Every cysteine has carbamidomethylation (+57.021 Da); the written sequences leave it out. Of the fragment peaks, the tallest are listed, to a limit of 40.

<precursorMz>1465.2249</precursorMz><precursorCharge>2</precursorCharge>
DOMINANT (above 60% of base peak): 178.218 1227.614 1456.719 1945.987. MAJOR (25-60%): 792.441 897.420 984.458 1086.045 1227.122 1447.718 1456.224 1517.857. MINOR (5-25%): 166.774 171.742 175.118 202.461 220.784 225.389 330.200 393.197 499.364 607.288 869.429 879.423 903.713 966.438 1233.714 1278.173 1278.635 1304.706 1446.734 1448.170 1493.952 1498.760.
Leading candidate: EVFTPWHSPSEDNVATNLIYQQVVR, 0.90
Theoretical neutral mass: 2928.4406 Da
Mass error: -1.8 ppm
Backbone bonds with an ion: 8 of 24
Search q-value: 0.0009
Protein match: Unconventional myosin-VIIa (MYO7A, Q13402)
Organism: Homo sapiens
Fragment ions: 1456.719 [precursor-NH3++], 1227.614 [y21++ M+1], 1945.987 [y17], 984.458 [b8], 1456.224 [precursor-H2O++], 1227.122 [y21++], 1517.857 [y13], 792.441 [y6], 897.420 [b7], 966.438 [b8-H2O], 175.118 [y1], 879.423 [b7-H2O], 1233.714 [y10], 1304.706 [y11], 869.429 [a7]

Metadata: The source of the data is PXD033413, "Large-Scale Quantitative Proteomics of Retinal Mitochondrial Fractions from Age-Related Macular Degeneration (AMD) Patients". Sample source (organism): Homo sapiens. Sample conditions: material: retinal pigment epithelium, organelle-enriched fraction; clinical group: no AMD (Minnesota Grading System stage 1). For digestion, trypsin was used. Instrument: Orbitrap Fusion Lumos.